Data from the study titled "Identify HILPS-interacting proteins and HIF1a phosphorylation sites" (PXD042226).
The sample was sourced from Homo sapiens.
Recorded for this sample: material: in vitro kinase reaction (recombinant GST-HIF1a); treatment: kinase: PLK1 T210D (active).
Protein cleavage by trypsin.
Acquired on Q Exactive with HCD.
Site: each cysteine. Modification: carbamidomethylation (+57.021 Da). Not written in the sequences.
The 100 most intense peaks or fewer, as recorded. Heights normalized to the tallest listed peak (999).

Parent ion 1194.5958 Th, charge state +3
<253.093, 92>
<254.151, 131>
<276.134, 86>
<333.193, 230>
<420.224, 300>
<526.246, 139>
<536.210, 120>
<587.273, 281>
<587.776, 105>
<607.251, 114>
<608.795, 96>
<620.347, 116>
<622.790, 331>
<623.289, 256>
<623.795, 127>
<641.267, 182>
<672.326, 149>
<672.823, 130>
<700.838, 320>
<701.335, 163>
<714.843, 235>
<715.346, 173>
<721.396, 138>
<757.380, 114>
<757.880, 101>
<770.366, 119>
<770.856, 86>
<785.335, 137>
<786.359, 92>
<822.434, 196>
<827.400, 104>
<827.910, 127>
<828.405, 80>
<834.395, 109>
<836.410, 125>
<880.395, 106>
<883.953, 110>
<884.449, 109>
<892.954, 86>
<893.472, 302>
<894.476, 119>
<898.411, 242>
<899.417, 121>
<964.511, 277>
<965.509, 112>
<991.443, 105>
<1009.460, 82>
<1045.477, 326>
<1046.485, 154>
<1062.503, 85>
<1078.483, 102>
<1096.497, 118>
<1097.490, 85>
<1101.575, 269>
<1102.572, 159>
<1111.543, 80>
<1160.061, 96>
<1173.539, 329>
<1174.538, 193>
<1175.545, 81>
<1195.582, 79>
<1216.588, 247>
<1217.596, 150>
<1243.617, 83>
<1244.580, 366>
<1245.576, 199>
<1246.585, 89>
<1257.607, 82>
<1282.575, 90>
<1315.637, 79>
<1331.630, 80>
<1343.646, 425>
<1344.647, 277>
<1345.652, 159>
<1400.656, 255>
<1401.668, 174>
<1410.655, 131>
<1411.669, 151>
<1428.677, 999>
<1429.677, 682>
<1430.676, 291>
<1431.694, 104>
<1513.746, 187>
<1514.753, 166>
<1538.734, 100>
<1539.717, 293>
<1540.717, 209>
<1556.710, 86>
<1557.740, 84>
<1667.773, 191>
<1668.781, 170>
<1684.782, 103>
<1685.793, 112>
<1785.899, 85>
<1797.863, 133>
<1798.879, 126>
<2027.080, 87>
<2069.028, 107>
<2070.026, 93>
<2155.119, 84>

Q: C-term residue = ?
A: Lysine, i.e. K.

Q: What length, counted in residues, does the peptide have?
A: 33 residues long.

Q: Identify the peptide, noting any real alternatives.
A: KMEHDGSLFQAVGIGTLLQQPDDHAATTSLSWK
Posterior probability: 0.99

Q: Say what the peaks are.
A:
253.093  int. HD
276.134  int. FQ
333.193  y2
420.224  y3
526.246  b4
536.210  int. PDDHA
587.273  b10²⁺
587.776  b10²⁺ 13C
607.251  int. PDDHAA
608.795  y11²⁺
620.347  y5
622.790  b11²⁺
623.289  b11²⁺ 13C
623.795  b11²⁺ 13C2
641.267  b5
672.326  b12²⁺
672.823  b12²⁺ 13C
700.838  b13²⁺
701.335  b13²⁺ 13C
714.843  y13²⁺
715.346  y13²⁺ 13C
721.396  y6
757.380  b14²⁺
757.880  b14²⁺ 13C
770.366  y14-NH3²⁺
785.335  b7
822.434  y7
827.400  b16-H2O²⁺
827.910  b16-NH3²⁺
828.405  b16-NH3²⁺ 13C
834.395  y15-NH3²⁺
836.410  b16²⁺
880.395  b8-H2O
883.953  b17-H2O²⁺
884.449  b17-H2O²⁺ 13C
892.954  b17²⁺
893.472  y8
894.476  y8 13C
898.411  b8
899.417  b8 13C
964.511  y9
965.509  y9 13C
1045.477  b9
1046.485  b9 13C
1101.575  y10
1102.572  y10 13C
1173.539  b10
1174.538  b10 13C
1175.545  b10 13C2
1216.588  y11
1217.596  y11 13C
1244.580  b11
1245.576  b11 13C
1246.585  b11 13C2
1331.630  y12
1343.646  b12
1344.647  b12 13C
1345.652  b12 13C2
1400.656  b13
1401.668  b13 13C
1410.655  y13-H2O
1411.669  y13-NH3
1428.677  y13
1429.677  y13 13C
1430.676  y13 13C2
1513.746  b14
1514.753  b14 13C
1538.734  y14-H2O
1539.717  y14-NH3
1540.717  y14-NH3 13C
1667.773  y15-NH3
1668.781  y15-NH3 13C
1684.782  y15
1685.793  y15 13C
1797.863  y16
1798.879  y16 13C
2069.028  y19
2070.026  y19 13C